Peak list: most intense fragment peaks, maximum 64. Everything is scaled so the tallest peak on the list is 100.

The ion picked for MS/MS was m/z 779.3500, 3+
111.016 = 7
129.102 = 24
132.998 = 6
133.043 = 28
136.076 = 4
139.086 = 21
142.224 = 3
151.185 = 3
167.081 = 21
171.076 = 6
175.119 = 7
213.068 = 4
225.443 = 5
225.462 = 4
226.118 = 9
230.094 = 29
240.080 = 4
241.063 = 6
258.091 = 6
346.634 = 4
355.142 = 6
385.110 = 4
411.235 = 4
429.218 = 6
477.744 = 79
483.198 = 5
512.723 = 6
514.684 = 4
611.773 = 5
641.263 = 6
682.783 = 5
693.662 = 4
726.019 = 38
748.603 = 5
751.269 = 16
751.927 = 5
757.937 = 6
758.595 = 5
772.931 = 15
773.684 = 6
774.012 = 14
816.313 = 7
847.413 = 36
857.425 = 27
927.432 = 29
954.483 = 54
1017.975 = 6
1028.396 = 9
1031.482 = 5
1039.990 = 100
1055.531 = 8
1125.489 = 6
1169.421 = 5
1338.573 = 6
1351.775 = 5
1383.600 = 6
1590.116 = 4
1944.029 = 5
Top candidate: C[Carbamidomethyl]PPQC[Carbamidomethyl]PGRC[Carbamidomethyl]PATPPTC[Carbamidomethyl]APGVR [90%]
Formula: C95H154N32O29S4
Theoretical neutral mass: 2335.0442 Da
Mass error: -6.9 ppm
Matched intensity: 62%
Source protein: CCN family member 3 (CCN3, P48745)
Protein positions: 35-55
Protein's organism: Homo sapiens
Neutral mass: 2335.028 Da
What each peak is:
| m/z | ion |
|---|---|
| 175.119 | y1+ |
| 857.425 | y8+ |
| 429.218 | y8++ |
| 954.483 | y9+ |
| 477.744 | y9++ |
| 1055.531 | y10+ |
| 847.413 | y16++ |
| 927.432 | y17++ |
| 1039.990 | y19++ |
| 693.662 | y19+++ |
| 258.091 | b2+ |
| 355.142 | b3+ |
| 483.198 | b4+ |
| 641.263 | b11++ |
| 411.235 | y4-NH3+ |
| 1031.482 | y19-NH3++ |
| 240.080 | b2-H2O+ |
| 682.783 | b12-H2O++ |
| 133.043 | a1+ |
| 230.094 | a2+ |
| 773.684 | precursor-NH3+++ |
| 226.118 | int PQ |
| 774.012 | precursor-NH3+++ 13C |

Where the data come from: The sample under study is from Homo sapiens. Experimental condition: material: urine; clinical group: healthy; extract: protein fraction (ultrafiltration retentate, digested); fraction: fraction 6; method: LC-MS/MS, Q Exactive. Precursor fragmentation: HCD.